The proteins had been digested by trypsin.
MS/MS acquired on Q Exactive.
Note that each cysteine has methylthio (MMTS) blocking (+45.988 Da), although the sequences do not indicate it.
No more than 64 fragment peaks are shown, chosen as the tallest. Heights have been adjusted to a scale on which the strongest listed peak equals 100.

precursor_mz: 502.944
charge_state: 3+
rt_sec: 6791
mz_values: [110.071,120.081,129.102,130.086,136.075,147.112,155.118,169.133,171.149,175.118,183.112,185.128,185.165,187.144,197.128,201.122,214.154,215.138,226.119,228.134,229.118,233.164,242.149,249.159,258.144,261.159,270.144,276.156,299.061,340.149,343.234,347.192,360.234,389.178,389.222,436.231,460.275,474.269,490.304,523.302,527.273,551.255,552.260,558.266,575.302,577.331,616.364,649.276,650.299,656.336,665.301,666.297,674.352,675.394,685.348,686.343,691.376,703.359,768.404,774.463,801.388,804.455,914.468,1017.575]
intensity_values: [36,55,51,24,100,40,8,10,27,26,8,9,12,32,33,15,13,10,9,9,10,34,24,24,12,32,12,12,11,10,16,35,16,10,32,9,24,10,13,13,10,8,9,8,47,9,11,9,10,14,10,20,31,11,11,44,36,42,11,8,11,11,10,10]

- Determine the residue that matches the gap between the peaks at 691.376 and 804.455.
  It works out to 113.079, which fits leucine or isoleucine (L/I) (residue mass 113.084).

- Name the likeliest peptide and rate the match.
  KTIFSNIQDIAEK
Probability correct: 99%
Next best: none found

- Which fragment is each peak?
  imm. F (120.081) | y1-H2O (129.102) | y1-NH3 (130.086) | y1 (147.112) | y2-H2O (258.144) | y2 (276.156) | b3 (343.234) | y3 (347.192) | y4 (460.275) | b4 (490.304) | y5 (575.302) | b5 (577.331) | b6-NH3 (674.352) | y6-H2O (685.348) | b6 (691.376) | y6 (703.359) | b7 (804.455)

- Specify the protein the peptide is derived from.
  Eukaryotic translation initiation factor 2 subunit beta (SUI3, P09064), residues 171 to 183.